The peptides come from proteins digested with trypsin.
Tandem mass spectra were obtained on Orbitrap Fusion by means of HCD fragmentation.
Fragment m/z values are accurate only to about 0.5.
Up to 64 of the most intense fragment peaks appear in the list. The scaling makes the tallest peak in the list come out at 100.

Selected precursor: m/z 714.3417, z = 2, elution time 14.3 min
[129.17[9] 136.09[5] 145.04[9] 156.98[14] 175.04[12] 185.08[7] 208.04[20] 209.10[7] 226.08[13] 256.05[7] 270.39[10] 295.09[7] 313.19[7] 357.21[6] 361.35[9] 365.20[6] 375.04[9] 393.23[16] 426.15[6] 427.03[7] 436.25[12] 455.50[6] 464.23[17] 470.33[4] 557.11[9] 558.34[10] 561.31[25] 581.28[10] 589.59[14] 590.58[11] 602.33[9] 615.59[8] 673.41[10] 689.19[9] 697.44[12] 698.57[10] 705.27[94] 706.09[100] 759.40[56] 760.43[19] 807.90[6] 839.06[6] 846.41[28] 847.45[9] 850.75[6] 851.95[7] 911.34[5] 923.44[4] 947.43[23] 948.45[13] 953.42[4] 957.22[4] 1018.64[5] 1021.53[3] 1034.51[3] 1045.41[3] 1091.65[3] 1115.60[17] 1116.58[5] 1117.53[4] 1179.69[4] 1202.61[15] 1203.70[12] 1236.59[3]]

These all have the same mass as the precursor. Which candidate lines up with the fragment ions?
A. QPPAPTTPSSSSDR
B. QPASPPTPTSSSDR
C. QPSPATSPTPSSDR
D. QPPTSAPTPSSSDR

C (QPSPATSPTPSSDR).

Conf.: very strong
Identified fragments: y1 at 175.04 | b2-H2O at 208.04 | b2 at 226.08 | b3-H2O at 295.09 | b3 at 313.19 | b4-NH3 at 393.23 | y4 or b5-NH3 at 464.23 | y11^2 at 558.34 | y5 at 561.31 | precursor-H2O^2 at 705.27 | y7 at 759.40 | y7 M+1 at 760.43 | y8 at 846.41 | y8 M+1 at 847.45 | y9 at 947.43 | y9 M+1 at 948.45 | y10 at 1018.64 | b11-NH3 at 1034.51 | y11 at 1115.60 | y11 M+1 at 1116.58 | y12 at 1202.61 | y12 M+1 at 1203.70 | b13-NH3 at 1236.59